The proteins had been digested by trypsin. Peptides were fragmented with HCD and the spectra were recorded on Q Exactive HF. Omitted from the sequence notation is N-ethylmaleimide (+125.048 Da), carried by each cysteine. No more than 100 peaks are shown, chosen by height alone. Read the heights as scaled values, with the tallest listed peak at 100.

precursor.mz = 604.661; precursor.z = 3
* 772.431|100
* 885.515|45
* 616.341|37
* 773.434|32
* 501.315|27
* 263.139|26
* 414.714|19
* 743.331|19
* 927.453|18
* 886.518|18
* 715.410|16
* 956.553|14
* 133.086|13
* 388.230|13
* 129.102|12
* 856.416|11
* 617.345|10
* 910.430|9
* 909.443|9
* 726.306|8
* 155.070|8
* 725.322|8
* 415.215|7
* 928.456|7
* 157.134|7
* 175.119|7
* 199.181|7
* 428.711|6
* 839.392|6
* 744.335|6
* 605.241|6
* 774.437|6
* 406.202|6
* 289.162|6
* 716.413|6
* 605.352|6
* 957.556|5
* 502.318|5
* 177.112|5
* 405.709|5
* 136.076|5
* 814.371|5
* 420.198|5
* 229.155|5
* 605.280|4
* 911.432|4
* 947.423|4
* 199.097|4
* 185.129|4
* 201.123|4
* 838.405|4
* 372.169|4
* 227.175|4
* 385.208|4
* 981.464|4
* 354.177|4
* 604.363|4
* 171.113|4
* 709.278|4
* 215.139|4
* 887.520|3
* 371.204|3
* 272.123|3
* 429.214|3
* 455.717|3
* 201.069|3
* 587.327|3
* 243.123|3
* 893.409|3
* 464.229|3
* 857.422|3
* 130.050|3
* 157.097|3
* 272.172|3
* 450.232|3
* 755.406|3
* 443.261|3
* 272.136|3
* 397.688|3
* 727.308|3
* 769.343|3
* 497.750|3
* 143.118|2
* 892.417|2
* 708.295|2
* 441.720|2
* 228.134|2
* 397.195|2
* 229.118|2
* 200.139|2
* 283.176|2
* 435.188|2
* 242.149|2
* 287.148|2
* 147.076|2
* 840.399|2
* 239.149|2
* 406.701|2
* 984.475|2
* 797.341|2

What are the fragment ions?
* 129.102 = internal GV-CO
* 143.118 = internal IG-CO
* 157.097 = internal GV
* 157.134 = internal IA-CO
* 171.113 = internal IG
* 175.119 = y1
* 185.129 = internal IA
* 200.139 = internal NI-CO
* 201.123 = internal DL-CO
* 228.134 = internal NI
* 229.118 = internal DL
* 242.149 = internal AIG
* 272.123 = internal GVD
* 272.136 = y2-NH3
* 289.162 = y2
* 354.177 = b2-NH3
* 371.204 = b2
* 372.169 = b5^2+
* 385.208 = internal IGVD
* 388.230 = y3
* 420.198 = b6-NH3^2+
* 428.711 = b6^2+
* 429.214 = b6^2+ iso1
* 443.261 = y8^2+
* 455.717 = b7-NH3^2+
* 464.229 = b7^2+
* 501.315 = y4
* 502.318 = y4 iso1
* 616.341 = y5
* 617.345 = y5 iso1
* 715.410 = y6
* 716.413 = y6 iso1
* 725.322 = b5-H2O
* 726.306 = b5-NH3
* 727.308 = b5-NH3 iso1
* 743.331 = b5
* 744.335 = b5 iso1
* 755.406 = y7-NH3
* 772.431 = y7
* 773.434 = y7 iso1
* 774.437 = y7 iso2
* 838.405 = b6-H2O
* 839.392 = b6-NH3
* 840.399 = b6-NH3 iso1
* 856.416 = b6
* 857.422 = b6 iso1
* 885.515 = y8
* 886.518 = y8 iso1
* 887.520 = y8 iso2
* 909.443 = b7-H2O
* 910.430 = b7-NH3
* 911.432 = b7-NH3 iso1
* 927.453 = b7
* 928.456 = b7 iso1
* 956.553 = y9
* 957.556 = y9 iso1

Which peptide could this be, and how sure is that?
QK[+114.0429]EENIAIGVDLVNR
Certainty: 0.99

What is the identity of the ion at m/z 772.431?
For m/z 772.431, the assignment is y7: the last 7 residues (GVDLVNR), charge 1+.

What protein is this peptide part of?
Caveolin-1 (cav-1, Q94051), residues 91 to 105.

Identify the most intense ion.
m/z 772.431 is y7: the last 7 residues (GVDLVNR), charge 1+.